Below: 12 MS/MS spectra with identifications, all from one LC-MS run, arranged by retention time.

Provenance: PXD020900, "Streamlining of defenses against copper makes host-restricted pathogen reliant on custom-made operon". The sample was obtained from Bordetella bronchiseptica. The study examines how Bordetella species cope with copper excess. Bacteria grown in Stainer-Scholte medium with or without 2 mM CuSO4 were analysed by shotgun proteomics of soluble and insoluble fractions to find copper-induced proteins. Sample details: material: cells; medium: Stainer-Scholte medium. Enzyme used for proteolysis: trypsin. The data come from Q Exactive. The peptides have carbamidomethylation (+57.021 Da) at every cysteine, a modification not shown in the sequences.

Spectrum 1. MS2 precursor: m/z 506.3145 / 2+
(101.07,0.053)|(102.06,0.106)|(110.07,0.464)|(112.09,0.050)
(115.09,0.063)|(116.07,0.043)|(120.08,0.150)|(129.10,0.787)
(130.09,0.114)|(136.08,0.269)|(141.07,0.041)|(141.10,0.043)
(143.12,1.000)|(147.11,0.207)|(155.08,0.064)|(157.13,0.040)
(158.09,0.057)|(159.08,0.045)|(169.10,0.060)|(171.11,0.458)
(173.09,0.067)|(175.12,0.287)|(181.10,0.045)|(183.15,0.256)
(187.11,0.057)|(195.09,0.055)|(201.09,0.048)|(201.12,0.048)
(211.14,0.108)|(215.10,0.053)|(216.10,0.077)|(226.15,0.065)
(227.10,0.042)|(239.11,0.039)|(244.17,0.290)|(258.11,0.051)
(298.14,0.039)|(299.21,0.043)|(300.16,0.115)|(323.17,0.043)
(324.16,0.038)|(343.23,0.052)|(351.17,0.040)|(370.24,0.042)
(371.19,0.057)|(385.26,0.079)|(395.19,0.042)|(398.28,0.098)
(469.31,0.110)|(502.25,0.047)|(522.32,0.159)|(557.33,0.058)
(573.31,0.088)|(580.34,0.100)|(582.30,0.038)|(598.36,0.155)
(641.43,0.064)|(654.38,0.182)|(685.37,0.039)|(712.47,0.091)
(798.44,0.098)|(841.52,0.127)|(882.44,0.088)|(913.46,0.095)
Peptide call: AVEAGLKVPK [high, 99%]
Monoisotopic mass: 1010.6124 Da | Intensity explained: 48% | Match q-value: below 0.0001 | Order taken from the database: A1-V2, G5-K7
Labelled peaks: 102.06 imm. E, 129.10 y1-H2O, 130.09 y1-NH3, 143.12 a2, 147.11 y1, 171.11 b2, 226.15 y2-H2O, 244.17 y2, 258.11 internal EAG, 299.21 internal GLK, 300.16 b3, 343.23 y3, 370.24 internal AGLK, 371.19 b4, 398.28 internal GLKV, 641.43 y6, 712.47 y7, 841.52 y8

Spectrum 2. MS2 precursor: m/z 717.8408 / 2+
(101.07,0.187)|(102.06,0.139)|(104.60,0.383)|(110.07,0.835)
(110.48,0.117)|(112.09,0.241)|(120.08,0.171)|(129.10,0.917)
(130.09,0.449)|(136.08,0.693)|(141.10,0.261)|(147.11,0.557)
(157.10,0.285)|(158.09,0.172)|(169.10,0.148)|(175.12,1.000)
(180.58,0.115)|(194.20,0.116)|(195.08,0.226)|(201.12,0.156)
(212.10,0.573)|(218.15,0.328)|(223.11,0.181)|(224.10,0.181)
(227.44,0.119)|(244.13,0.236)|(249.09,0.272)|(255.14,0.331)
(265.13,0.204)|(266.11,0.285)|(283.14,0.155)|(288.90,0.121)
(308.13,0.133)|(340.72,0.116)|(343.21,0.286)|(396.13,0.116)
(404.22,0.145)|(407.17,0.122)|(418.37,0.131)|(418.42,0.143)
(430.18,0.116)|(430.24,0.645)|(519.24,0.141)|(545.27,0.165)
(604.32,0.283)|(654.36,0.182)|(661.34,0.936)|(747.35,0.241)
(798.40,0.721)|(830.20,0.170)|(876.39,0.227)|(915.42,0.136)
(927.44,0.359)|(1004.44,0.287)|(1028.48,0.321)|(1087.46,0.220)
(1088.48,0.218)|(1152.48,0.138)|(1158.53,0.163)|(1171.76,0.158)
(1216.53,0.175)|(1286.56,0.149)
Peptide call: VGSYTEHGGGFPAR [high, 99%]
Monoisotopic mass: 1433.6688 Da | Intensity explained: 47% | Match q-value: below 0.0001 | Order taken from the database: V1-G2, G9-F11, P12-A13
Labelled peaks: 102.06 imm. E, 110.07 imm. H, 112.09 imm. R-NH3, 120.08 imm. F, 129.10 a2, 136.08 imm. Y, 141.10 internal PA-CO, 157.10 b2, 158.09 y1-NH3, 169.10 internal PA, 175.12 y1, 244.13 b3, 308.13 internal GSY, 343.21 y3, 604.32 y6, 661.34 y7, 798.40 y8, 927.44 y9, 1028.48 y10
Probably co-isolated: NPAM(+15.99)QEMADSAPR [z=2] - 212.10 b2, 283.14 b3, 430.24 y4, 747.35 y7, 876.39 y8, 1004.44 y9

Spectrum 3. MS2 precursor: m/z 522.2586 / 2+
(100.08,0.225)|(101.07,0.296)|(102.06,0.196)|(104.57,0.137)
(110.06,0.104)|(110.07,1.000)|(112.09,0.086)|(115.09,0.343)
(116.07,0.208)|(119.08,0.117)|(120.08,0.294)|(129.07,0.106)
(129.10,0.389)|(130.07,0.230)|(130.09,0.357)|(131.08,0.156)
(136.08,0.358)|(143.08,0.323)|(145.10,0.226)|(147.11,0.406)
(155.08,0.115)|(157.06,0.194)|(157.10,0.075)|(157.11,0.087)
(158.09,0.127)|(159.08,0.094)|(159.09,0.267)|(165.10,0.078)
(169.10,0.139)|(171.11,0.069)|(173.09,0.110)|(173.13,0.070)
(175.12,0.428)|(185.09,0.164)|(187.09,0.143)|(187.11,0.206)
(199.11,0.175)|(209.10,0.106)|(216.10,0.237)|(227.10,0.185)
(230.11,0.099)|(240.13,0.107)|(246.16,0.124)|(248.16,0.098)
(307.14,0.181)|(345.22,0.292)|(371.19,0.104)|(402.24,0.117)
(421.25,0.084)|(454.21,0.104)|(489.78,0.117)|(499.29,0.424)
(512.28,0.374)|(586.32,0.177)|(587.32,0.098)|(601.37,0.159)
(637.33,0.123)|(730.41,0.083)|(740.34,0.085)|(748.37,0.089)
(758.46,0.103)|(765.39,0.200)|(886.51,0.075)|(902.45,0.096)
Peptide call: AAEWSPPASK [fairly high, 90%]
Monoisotopic mass: 1042.5084 Da | Intensity explained: 25% | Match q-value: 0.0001 | Order taken from the database: E3-W4, P7-S9
Labelled peaks: 102.06 imm. E, 115.09 a2, 129.10 y1-H2O, 130.09 y1-NH3, 143.08 b2, 147.11 y1, 159.09 imm. W, 402.24 y4, 499.29 y5, 586.32 y6

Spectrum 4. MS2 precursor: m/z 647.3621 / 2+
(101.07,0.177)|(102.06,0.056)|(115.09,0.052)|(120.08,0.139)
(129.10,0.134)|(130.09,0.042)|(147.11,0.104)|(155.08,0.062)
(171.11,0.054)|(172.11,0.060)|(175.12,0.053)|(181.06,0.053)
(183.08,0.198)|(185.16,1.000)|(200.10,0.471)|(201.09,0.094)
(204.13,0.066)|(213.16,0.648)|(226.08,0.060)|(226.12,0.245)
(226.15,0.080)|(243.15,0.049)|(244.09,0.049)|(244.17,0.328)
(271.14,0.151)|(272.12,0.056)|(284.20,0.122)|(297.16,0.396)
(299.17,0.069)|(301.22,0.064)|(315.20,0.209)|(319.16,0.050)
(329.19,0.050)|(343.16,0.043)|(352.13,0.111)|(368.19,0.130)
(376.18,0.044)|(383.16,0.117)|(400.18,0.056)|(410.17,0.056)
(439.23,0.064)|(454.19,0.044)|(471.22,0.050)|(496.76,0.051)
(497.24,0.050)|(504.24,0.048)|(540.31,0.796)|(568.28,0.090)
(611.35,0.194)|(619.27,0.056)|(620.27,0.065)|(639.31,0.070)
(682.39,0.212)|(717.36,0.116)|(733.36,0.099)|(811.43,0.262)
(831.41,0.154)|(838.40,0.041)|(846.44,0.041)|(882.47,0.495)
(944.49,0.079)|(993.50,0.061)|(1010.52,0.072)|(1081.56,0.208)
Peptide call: LVAQAEAAPQAPK [high, 99%]
Monoisotopic mass: 1292.7089 Da | Intensity explained: 76% | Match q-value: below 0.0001 | Order taken from the database: L1-V2, P9-Q10
Labelled peaks: 101.07 imm. Q, 102.06 imm. E, 129.10 y1-H2O, 130.09 y1-NH3, 147.11 y1, 171.11 internal VA, 172.11 internal AQ-CO, 183.08 internal AE-H2O, 185.16 a2, 200.10 internal AQ, 201.09 internal AE, 213.16 b2, 226.12 internal PQ, 244.17 y2, 271.14 internal AQA, 272.12 internal AEA, 284.20 b3, 297.16 internal APQ, 299.17 internal VAQ, 315.20 y3, 343.16 internal AEAA, 368.19 internal AAPQ, 400.18 internal AQAE, 496.76 y10-H2O^2, 540.31 y5, 611.35 y6, 682.39 y7, 811.43 y8, 882.47 y9, 993.50 y10-NH3, 1010.52 y10, 1081.56 y11
Probably co-isolated: ENTTIIDGAGDGK [z=2] - 204.13 y2, 244.09 b2, 319.16 y3, 376.18 y4, 504.24 y6, 619.27 y7

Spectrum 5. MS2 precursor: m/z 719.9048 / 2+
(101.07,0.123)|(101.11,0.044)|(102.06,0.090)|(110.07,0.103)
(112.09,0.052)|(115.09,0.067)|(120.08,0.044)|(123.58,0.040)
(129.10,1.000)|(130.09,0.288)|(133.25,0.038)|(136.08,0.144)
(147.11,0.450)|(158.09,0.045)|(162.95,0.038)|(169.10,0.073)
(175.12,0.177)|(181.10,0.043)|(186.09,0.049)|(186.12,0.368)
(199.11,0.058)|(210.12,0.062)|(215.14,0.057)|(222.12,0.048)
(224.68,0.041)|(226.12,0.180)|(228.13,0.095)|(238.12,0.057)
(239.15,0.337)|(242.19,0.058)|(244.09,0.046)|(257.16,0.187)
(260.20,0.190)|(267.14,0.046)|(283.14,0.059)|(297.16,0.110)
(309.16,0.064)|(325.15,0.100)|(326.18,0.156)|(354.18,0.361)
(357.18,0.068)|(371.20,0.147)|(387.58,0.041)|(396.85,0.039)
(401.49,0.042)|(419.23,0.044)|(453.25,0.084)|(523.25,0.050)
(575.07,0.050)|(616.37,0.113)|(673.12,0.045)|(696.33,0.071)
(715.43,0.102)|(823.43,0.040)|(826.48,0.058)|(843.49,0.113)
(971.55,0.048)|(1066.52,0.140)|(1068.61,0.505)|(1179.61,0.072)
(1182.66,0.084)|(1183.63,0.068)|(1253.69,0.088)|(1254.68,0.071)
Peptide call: GKANPQQVNELLK [high, 99%]
Monoisotopic mass: 1437.7940 Da | Intensity explained: 74% | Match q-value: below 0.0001 | Order taken from the database: G1-K2, N9-E10
Labelled peaks: 101.07 imm. Q, 101.11 imm. K, 102.06 imm. E, 129.10 y1-H2O, 130.09 y1-NH3, 147.11 y1, 158.09 internal AN-CO, 169.10 b2-NH3, 186.09 internal AN, 186.12 b2, 226.12 internal PQ, 228.13 internal QV, 239.15 b3-H2O, 242.19 y2-H2O, 244.09 internal NE, 257.16 b3, 260.20 y2, 283.14 internal ANP, 354.18 b4-NH3, 357.18 internal NEL, 371.20 b4, 453.25 internal PQQV, 616.37 y5, 696.33 internal PQQVNE, 715.43 y6, 823.43 b8, 826.48 y7-NH3, 843.49 y7, 971.55 y8, 1066.52 b10, 1068.61 y9, 1179.61 b11, 1182.66 y10, 1253.69 y11

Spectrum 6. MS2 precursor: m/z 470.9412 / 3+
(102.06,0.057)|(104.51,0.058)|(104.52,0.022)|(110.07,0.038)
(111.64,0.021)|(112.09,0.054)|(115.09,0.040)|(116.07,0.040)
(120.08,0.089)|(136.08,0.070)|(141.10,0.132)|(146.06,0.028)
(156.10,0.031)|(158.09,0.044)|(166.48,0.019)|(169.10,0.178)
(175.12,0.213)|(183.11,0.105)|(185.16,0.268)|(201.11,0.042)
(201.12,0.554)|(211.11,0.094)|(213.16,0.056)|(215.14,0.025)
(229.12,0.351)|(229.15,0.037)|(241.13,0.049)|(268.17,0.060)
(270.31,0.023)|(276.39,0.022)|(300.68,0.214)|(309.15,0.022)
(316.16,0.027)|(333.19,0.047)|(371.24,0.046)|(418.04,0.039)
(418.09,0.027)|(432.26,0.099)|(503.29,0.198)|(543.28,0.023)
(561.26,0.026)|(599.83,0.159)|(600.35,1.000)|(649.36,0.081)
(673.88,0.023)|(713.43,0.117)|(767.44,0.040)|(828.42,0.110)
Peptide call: LVLTRPAVEAGER [high, 99%]
Monoisotopic mass: 1409.7991 Da | Intensity explained: 21% | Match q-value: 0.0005 | Order taken from the database: T4-R5, P6-V8, E9-E12
Labelled peaks: 102.06 imm. E, 112.09 imm. R-NH3, 158.09 y1-NH3, 175.12 y1, 185.16 a2, 213.16 b2, 543.28 y10^2, 561.26 y5, 599.83 y11^2, 649.36 y12^2, 828.42 y8
Probably co-isolated: EVIPAVSAR [z=2] - 229.12 b2, 333.19 y3, 503.29 y5, 600.35 y6, 713.43 y7

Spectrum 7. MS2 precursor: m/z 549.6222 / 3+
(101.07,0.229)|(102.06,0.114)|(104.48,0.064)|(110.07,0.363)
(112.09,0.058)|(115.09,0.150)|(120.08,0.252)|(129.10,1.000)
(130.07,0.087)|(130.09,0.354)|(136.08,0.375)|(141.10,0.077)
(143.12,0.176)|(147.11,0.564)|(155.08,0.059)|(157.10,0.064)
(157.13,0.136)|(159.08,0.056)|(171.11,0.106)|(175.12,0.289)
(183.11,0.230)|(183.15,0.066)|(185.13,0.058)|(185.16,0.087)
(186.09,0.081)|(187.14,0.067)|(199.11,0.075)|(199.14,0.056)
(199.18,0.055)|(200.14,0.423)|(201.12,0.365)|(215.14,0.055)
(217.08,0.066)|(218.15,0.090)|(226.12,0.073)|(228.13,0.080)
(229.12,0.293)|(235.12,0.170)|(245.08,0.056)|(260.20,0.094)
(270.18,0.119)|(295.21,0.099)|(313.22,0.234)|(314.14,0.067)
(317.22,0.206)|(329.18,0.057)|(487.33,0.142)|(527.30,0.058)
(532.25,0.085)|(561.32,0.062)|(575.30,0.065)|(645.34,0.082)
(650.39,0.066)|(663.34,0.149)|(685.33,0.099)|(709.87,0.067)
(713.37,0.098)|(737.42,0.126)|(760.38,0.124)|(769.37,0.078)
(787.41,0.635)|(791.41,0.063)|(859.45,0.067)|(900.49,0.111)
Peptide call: LDEGRNPQSYGIGIK [high, 99%]
Monoisotopic mass: 1645.8424 Da | Intensity explained: 43% | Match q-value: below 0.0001 | Order taken from the database: L1-D2, G4-N6, P7-Q8, G11-I12
Labelled peaks: 101.07 imm. Q, 102.06 imm. E, 112.09 imm. R-NH3, 129.10 y1-H2O, 130.09 y1-NH3, 136.08 imm. Y, 147.11 y1, 201.12 a2, 228.13 internal GIG, 229.12 b2, 260.20 y2, 317.22 y3, 487.33 y5, 645.34 y12^2, 650.39 y6, 685.33 b6, 709.87 y13^2, 737.42 y7
Probably co-isolated: AKIPESWLR [z=2] - 175.12 y1, 200.14 b2, 313.22 b3, 561.32 y4, 787.41 y6, 900.49 y7

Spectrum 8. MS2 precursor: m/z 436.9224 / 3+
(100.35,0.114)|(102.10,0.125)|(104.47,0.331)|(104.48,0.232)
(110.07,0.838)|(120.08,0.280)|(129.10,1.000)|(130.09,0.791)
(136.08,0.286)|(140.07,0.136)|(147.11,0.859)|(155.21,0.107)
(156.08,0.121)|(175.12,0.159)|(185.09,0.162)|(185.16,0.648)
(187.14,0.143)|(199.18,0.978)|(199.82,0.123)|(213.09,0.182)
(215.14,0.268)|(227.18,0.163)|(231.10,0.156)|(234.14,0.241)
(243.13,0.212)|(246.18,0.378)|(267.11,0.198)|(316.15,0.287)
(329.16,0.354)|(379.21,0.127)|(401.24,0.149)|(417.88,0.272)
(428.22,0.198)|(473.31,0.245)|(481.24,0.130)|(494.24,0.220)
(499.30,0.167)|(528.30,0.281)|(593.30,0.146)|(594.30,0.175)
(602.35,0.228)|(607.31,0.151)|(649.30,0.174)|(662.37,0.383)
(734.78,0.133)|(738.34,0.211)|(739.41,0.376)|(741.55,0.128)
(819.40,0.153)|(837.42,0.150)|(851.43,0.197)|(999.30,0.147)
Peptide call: LLETLHEGAVVK [high, 99%]
Monoisotopic mass: 1307.7449 Da | Intensity explained: 42% | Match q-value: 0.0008 | Order taken from the database: E3-L5, G8-V10
Labelled peaks: 110.07 imm. H, 129.10 y1-H2O, 130.09 y1-NH3, 147.11 y1, 199.18 a2, 227.18 b2, 246.18 y2, 473.31 y5, 481.24 internal ETLH, 602.35 y6, 739.41 y7

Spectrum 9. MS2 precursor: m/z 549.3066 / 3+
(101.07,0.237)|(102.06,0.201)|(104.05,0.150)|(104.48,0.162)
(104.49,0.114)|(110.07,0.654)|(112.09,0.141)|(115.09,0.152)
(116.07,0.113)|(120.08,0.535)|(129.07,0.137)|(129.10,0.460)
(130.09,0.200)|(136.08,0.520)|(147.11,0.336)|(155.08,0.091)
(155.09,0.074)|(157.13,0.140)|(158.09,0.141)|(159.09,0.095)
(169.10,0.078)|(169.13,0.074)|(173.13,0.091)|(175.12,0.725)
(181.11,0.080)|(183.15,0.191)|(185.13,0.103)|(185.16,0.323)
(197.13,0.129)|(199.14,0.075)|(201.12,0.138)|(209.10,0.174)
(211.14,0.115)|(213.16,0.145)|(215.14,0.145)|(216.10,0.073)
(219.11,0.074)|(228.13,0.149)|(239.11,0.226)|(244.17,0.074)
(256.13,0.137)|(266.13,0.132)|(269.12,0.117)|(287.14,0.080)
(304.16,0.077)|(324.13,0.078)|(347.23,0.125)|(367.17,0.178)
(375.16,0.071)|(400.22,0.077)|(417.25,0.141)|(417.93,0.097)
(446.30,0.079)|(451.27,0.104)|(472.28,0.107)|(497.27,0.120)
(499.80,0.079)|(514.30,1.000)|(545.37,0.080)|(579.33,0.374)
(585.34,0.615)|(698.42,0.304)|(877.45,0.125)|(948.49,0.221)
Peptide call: LVTHQPGSGALAPLER [high, 99%]
Monoisotopic mass: 1644.8948 Da | Intensity explained: 61% | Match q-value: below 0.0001 | Order taken from the database: L1-V2, T3-H4, P6-G9
Labelled peaks: 101.07 imm. Q, 102.06 imm. E, 110.07 imm. H, 112.09 imm. R-NH3, 129.07 internal GA, 155.08 internal PG, 157.13 internal AL-CO, 158.09 y1-NH3, 169.10 internal AP, 173.13 internal VT-CO, 175.12 y1, 183.15 internal PL-CO, 185.13 internal AL, 185.16 a2, 201.12 internal VT, 211.14 internal PL, 213.16 b2, 216.10 internal SGA, 239.11 internal TH, 266.13 internal HQ, 287.14 y2-NH3, 304.16 y2, 367.17 internal THQ, 400.22 y3-NH3, 417.25 y3, 451.27 b4, 497.27 y4-NH3, 514.30 y4, 579.33 b5, 585.34 y5, 698.42 y6, 877.45 b9, 948.49 b10

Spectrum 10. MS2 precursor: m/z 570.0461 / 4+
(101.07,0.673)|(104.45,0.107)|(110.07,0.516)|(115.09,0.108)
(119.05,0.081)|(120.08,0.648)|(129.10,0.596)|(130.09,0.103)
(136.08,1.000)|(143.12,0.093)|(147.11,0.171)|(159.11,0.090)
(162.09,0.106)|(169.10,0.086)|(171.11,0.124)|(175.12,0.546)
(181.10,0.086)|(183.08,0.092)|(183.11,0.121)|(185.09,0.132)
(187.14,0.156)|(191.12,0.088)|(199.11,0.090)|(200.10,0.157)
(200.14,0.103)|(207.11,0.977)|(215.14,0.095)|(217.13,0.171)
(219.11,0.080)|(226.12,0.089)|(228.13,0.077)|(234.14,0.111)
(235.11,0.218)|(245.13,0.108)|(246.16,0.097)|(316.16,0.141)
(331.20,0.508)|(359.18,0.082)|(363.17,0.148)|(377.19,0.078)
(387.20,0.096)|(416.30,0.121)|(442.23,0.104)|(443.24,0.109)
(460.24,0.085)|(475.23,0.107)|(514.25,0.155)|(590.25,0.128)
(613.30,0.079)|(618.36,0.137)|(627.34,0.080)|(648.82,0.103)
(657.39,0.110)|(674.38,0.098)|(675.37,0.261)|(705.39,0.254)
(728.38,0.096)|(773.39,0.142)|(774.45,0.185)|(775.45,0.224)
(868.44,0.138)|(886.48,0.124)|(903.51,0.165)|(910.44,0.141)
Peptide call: LRDTASEHPFAALYSSDLKR [fairly high, 90%]
Monoisotopic mass: 2276.1549 Da | Intensity explained: 36% | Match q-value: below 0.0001 | Order taken from the database: L1-E7, P9-A11, L13-Y14, S16-D17, L18-K19
Labelled peaks: 110.07 imm. H, 120.08 imm. F, 136.08 imm. Y, 175.12 y1, 200.14 y3-NH3^2, 316.16 internal PFA, 387.20 internal PFAA, 416.30 y3, 613.30 b11^2, 618.36 y5, 627.34 y11-NH3^2, 648.82 b12^2, 675.37 y12-H2O^2, 705.39 y6, 773.39 b7, 910.44 b8

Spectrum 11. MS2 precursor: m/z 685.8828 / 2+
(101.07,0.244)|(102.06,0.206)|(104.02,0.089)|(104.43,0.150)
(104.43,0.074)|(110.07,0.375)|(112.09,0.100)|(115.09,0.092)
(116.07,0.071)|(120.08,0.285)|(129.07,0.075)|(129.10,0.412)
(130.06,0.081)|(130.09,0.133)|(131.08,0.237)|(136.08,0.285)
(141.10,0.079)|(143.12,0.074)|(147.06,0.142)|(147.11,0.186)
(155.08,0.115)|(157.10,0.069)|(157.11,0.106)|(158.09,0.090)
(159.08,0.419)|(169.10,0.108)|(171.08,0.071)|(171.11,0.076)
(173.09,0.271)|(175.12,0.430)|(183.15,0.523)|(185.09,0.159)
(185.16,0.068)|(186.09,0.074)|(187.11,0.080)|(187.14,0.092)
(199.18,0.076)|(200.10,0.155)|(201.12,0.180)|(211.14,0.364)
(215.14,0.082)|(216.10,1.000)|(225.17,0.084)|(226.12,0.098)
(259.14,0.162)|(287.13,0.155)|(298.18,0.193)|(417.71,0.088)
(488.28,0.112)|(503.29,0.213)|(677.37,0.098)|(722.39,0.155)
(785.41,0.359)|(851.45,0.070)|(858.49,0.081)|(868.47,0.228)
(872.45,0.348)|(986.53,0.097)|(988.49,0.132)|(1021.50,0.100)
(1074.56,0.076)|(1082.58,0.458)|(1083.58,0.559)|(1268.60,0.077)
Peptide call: RIIPCLDVTAGR [fairly high, 90%]
Monoisotopic mass: 1369.7500 Da | Intensity explained: 12% | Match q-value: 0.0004 | Order taken from the database: R1-I3, P4-D7, V8-G11
Labelled peaks: 112.09 imm. R-NH3, 157.11 y1-H2O, 158.09 y1-NH3, 175.12 y1, 503.29 y5, 677.37 parent-NH3^2, 851.45 b7-NH3, 868.47 b7, 988.49 y9
Probably co-isolated: SAGAPLSPAELAER [z=2] - 159.08 b2, 216.10 b3, 287.13 b4, 488.28 y4, 785.41 y7, 872.45 y8, 1082.58 y10

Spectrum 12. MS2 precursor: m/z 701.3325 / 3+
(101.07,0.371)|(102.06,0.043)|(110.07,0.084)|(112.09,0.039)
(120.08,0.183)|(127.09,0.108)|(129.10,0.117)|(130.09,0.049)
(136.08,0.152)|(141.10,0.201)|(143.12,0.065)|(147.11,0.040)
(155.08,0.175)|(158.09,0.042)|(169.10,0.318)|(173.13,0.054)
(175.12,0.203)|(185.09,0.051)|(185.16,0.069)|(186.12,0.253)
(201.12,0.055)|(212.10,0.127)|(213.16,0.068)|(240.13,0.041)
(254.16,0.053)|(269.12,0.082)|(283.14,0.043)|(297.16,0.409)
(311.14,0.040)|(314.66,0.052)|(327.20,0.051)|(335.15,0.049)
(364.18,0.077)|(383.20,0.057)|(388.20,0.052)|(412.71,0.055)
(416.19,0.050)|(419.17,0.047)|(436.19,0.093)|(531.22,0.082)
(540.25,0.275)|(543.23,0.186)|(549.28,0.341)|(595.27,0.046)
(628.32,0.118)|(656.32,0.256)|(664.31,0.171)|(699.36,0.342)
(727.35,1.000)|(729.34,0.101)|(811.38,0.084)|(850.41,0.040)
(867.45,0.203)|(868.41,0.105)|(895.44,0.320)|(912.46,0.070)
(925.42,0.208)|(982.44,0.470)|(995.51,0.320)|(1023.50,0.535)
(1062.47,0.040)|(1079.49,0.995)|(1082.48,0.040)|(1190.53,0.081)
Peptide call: RPECIAPAQPGGGFDLTCR [high, 99%]
Monoisotopic mass: 2100.9833 Da | Intensity explained: 84% | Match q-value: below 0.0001 | Order taken from the database: R1-P2
Labelled peaks: 101.07 imm. Q, 102.06 imm. E, 112.09 imm. R-NH3, 120.08 imm. F, 127.09 internal PG-CO, 141.10 internal AP-CO, 155.08 internal PG, 158.09 y1-NH3, 169.10 internal AP, 175.12 y1, 212.10 internal PGG, 240.13 internal APA, 254.16 b2, 269.12 internal PGGG, 297.16 internal PAQ, 335.15 y2, 364.18 b6^2, 383.20 b3, 412.71 b7^2, 416.19 internal PGGGF, 419.17 y3-NH3, 436.19 y3, 531.22 internal PGGGFD, 540.25 y10^2, 543.23 b4, 549.28 y4, 595.27 y11-H2O^2, 628.32 a5, 656.32 b5, 664.31 y5, 699.36 a6, 727.35 b6, 811.38 y6, 867.45 a8, 895.44 b8, 925.42 y8, 982.44 y9, 995.51 a9, 1023.50 b9, 1062.47 y10-NH3, 1079.49 y10, 1190.53 y11-NH3